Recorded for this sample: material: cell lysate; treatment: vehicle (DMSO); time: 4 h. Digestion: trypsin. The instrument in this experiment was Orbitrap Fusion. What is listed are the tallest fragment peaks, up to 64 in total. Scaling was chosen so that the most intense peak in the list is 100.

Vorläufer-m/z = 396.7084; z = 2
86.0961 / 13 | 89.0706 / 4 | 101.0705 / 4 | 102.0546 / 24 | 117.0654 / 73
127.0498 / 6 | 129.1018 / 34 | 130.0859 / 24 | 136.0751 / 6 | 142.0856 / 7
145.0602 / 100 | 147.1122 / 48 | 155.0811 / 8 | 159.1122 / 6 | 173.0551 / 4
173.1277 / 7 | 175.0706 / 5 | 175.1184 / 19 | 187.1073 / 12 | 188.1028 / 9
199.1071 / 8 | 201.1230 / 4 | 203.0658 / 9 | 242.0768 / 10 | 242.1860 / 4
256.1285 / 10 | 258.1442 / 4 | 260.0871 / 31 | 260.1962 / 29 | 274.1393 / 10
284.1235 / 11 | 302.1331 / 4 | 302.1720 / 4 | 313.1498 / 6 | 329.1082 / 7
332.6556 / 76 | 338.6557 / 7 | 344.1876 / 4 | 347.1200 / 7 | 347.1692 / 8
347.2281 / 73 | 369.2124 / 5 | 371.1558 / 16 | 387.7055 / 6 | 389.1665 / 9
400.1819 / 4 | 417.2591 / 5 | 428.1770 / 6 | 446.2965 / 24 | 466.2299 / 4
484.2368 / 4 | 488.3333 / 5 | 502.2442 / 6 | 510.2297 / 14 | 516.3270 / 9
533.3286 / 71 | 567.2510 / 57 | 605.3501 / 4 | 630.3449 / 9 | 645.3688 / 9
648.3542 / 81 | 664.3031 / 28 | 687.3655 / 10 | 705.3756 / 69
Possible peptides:
1. SGDSVSLK, probability 99%
Formula: C32H57N9O14 | Explained intensity: 70% | Protein match: Glucan-binding YG repeat protein (ABID13_002364, A0ABV2FXG7) | Location: 125-132 | Peptide ends: one end was not made by the enzyme | Order taken from the database: none
Annotation: 147.1122 = y1, 260.1962 = y2, 347.2281 = y3, 446.2965 = y4, 533.3286 = y5, 648.3542 = y6, 705.3756 = y7, 145.0602 = b2, 260.0871 = b3, 347.1200 = b4, 129.1018 = y1-H2O, 130.0859 = y1-NH3, 242.1860 = y2-H2O, 630.3449 = y6-H2O, 687.3655 = y7-H2O, 344.1876 = y7-H2O²⁺, 127.0498 = b2-H2O, 242.0768 = b3-H2O, 329.1082 = b4-H2O, 428.1770 = b5-H2O, 117.0654 = a2, 387.7055 = parent-H2O²⁺, 159.1122 = int. SV-CO, 173.0551 = int. GD, 173.1277 = int. SL-CO, 175.0706 = int. DS-CO, 187.1073 = int. SV, 201.1230 = int. SL, 203.0658 = int. DS, 256.1285 = int. SVS-H2O, 274.1393 = int. SVS, 284.1235 = int. DSV-H2O, 302.1331 = int. DSV, 389.1665 = int. DSVS, 86.0961 = immonium L/I